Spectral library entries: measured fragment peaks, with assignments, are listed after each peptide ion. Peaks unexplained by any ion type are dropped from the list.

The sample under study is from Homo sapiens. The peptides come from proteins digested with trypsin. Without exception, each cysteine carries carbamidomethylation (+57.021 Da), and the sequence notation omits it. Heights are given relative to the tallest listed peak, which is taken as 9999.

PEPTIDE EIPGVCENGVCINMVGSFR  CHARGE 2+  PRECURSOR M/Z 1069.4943
155.083  405 = int(PG)
175.120  337 = y1
215.140  310 = a2
254.152  384 = int(PGV)
409.222  144 = y3
414.182  316 = int(PGVC)
466.243  912 = y4
543.226  519 = int(PGVCE)
565.312  412 = y5
657.270  254 = int(PGVCEN)
696.348  248 = y6
810.401  724 = y7
813.360  338 = y14-17^2
923.472  392 = y8
939.443  237 = y17-18^2
1083.513  1902 = y9
1182.585  232 = y10
1239.608  1093 = y11
1353.653  559 = y12
1482.702  650 = y13
1642.734  790 = y14
1878.846  950 = y17-17
1895.867  9999 = y17
Assignment confidence: firm

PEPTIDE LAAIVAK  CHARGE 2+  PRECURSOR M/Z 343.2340
147.112  4912 = y1
157.133  9907 = a2
185.128  8045 = b2
218.149  7265 = y2
256.164  5628 = b3
317.218  5183 = y3
430.300  2121 = y4
501.339  9999 = y5
572.375  7981 = y6
Assignment confidence: firm

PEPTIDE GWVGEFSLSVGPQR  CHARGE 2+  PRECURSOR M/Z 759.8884
159.093  1025 = immonium W
175.119  1092 = y1
244.110  9820 = b2
400.230  1068 = y3
457.251  2688 = y4
487.252  849 = y9-17^2
643.354  2541 = y6
756.430  994 = y7
843.474  3139 = y8
990.544  7065 = y9
1176.596  9999 = y11
Assignment confidence: firm

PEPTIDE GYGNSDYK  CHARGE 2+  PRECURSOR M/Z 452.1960
147.113  1514 = y1
193.098  9999 = a2
221.094  1027 = b2
310.178  3110 = y2
425.204  503 = y3
512.238  753 = y4
626.276  674 = y5
666.279  762 = y6-17
683.303  9994 = y6
Assignment confidence: firm

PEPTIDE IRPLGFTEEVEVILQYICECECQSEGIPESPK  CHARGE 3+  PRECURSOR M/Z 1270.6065
242.151  163 = int(LQ)
244.167  791 = y2
253.167  215 = b2-17
270.194  254 = b2
331.199  1179 = y3
539.286  310 = y5-18
557.296  9999 = y5
670.381  232 = y6
727.405  851 = y7
856.447  315 = y8
862.990  224 = b15^2
943.477  446 = y9
944.506  636 = b16^2
1043.550  360 = b9
1071.545  202 = y10
1142.621  389 = b10
1231.574  371 = y11
1360.615  299 = y12
1370.738  2964 = b12
1483.825  2710 = b13
1520.655  578 = y13
1570.742  245 = b26^2
1596.909  1405 = b14
1649.704  381 = y14
1724.985  616 = b15
1809.726  973 = y15
1888.035  325 = b16
1922.801  424 = y16
2001.108  788 = b17
Assignment confidence: firm

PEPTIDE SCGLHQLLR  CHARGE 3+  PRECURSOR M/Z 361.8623
158.093  274 = y1-17
175.120  1621 = y1
218.061  416 = int(CG)
220.077  316 = a2
248.071  406 = b2
271.178  232 = y2-17
288.205  881 = y2
305.092  178 = b3
308.174  542 = int(GLH)
325.195  213 = y5-17^2
331.143  187 = int(CGL)
390.250  524 = y6^2
511.334  388 = y4-18
512.325  859 = y4-17
529.348  5058 = y4
666.408  9999 = y5
819.491  563 = y7-17
836.515  3625 = y7
979.520  1853 = y8-17
996.543  2539 = y8
Assignment confidence: firm